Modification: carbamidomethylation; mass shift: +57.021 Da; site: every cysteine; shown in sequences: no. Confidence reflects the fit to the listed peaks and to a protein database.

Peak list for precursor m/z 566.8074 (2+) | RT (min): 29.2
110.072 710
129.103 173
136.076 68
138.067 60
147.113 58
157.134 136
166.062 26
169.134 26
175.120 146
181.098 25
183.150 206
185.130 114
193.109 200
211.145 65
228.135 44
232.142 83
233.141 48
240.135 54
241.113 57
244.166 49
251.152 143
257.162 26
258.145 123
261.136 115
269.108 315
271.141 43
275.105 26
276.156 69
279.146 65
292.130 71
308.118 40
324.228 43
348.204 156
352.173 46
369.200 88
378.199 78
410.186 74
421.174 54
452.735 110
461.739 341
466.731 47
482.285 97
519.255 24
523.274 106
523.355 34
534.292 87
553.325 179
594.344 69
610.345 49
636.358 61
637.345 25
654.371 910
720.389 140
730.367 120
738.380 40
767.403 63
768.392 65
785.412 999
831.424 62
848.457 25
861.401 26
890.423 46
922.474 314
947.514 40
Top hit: PLHMTALHGR (99%)
Modifications: none
Intensity explained: 68%
Cleavages seen: 8 of 9
Protein: Serine/threonine-protein phosphatase 6 regulatory ankyrin repeat subunit A (ANKRD28, O15084)
Residues: 309-318
Species: Homo sapiens
Observed mass: 1131.600 Da
Assignments:
785.412  y7
654.371  y6
110.072  immonium H
461.739  y8^2
269.108  internal-HM
922.474  y8
183.150  a2
553.325  y5
348.204  b3
175.120  y1
251.152  internal-LH
157.134  internal-AL-28
185.130  internal-AL
452.735  y8-18^2
482.285  y4
369.200  y3
232.142  y2
211.145  b2
768.392  y7-17
767.403  y7-18
636.358  y6-18
241.113  internal-HM-28
352.173  y3-17
637.345  y6-17

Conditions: organism=Homo sapiens. Frag. method: HCD.